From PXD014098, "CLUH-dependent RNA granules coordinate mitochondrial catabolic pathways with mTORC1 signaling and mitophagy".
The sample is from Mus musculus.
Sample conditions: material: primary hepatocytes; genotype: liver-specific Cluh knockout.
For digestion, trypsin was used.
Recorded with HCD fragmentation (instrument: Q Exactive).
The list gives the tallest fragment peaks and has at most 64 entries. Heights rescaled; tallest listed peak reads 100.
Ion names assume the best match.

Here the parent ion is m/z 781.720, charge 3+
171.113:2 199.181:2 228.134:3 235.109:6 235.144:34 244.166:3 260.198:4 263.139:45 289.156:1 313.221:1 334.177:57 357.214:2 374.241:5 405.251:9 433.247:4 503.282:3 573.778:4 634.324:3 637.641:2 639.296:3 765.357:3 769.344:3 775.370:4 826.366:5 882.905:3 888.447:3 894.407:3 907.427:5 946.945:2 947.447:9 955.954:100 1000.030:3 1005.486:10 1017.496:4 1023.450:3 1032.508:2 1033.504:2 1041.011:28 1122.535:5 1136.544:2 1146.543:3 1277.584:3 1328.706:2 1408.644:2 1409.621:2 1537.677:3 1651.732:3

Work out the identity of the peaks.
- internal-AV, 171.11
- internal-NL, 228.13
- internal-YA, 235.11
- a2, 235.14
- y2, 260.20
- b2, 263.14
- b3, 334.18
- y3-NH3, 357.21
- y3, 374.24
- a4, 405.25
- b4, 433.25
- y4, 503.28
- y5, 634.32
- y6, 765.36
- y12(2+), 775.37
- y7, 894.41
- y14(2+), 907.43
- y15-H2O(2+), 946.95
- y15-NH3(2+), 947.45
- y15(2+), 955.95
- y16(2+), 1005.49
- y8, 1023.45
- y17(2+), 1041.01
- y18(2+), 1122.54
- y9, 1136.54

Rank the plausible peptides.
1. VYAVPYTRQELEEMMENLK (confidence 99%)

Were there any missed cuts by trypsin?
The missed-cleavage count is 1, with no cut after R8.

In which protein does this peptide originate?
UDP-glucuronosyltransferase (Ugt1a5, B2RT14), residues 75 to 93.

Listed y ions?
y2, y3, y4, y5, y6, y7, y8, y9, y12, y14, y15, y16, y17 and y18.